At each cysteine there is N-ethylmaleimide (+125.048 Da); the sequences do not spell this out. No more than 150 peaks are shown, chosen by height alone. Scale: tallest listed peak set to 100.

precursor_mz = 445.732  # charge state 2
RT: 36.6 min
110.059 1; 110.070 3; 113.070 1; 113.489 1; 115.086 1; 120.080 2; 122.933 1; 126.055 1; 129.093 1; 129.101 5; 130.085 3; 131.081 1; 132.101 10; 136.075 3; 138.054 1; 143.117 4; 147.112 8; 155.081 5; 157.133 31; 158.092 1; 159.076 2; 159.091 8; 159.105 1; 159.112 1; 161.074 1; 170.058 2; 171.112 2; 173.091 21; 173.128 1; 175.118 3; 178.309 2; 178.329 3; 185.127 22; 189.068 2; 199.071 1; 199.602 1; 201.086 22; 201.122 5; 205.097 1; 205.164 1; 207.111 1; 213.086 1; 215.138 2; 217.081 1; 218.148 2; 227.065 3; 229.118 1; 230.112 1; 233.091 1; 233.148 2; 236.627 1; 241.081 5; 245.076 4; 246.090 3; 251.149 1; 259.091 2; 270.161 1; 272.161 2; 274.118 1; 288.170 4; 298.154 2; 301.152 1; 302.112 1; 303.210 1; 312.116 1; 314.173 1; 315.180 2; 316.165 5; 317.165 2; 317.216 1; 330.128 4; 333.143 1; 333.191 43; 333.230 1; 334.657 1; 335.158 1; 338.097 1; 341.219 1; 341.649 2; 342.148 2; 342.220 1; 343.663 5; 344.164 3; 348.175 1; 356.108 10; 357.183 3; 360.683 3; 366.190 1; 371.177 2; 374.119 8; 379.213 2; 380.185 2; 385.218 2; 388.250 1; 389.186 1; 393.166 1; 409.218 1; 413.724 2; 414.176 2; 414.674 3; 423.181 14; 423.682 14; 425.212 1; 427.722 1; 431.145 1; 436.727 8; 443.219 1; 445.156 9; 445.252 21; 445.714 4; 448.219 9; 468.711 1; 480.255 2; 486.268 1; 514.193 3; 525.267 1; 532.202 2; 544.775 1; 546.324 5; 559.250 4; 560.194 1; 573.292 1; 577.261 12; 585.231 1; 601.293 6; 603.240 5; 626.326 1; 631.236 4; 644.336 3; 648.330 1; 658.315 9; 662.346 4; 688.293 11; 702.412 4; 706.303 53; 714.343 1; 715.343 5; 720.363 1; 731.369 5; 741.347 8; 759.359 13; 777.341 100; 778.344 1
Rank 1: DLRSEGTL (0.90)
Elemental formula: C36H63N11O15; Calculated mass: 889.4505 Da; Matched intensity: 12%; Bonds covered: 6 of 7; Measured neutral mass: 889.449 Da; Order not fixed by the main ion series: D1-L2
Peak identities: 132.10 -> y1; 233.15 -> y2; 662.35 -> y6; 229.12 -> b2; 385.22 -> b3; 236.63 -> b4^2; 601.29 -> b5; 301.15 -> b5^2; 658.32 -> b6; 759.36 -> b7; 380.19 -> b7^2; 215.14 -> y2-18; 272.16 -> y3-18; 644.34 -> y6-18; 379.21 -> y7-18^2; 741.35 -> b7-18; 371.18 -> b7-18^2; 201.12 -> a2; 731.37 -> a7; 436.73 -> precursor-18^2

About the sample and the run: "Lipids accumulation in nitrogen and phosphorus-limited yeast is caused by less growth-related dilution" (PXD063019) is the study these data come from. The study's record names Yarrowia lipolytica and Rhodotorula toruloides. The sample: strain: IFO0880; material: cells; method: label-free data-dependent acquisition, Orbitrap Fusion Lumos. Digestion enzyme: trypsin. Which fragmentation method? HCD.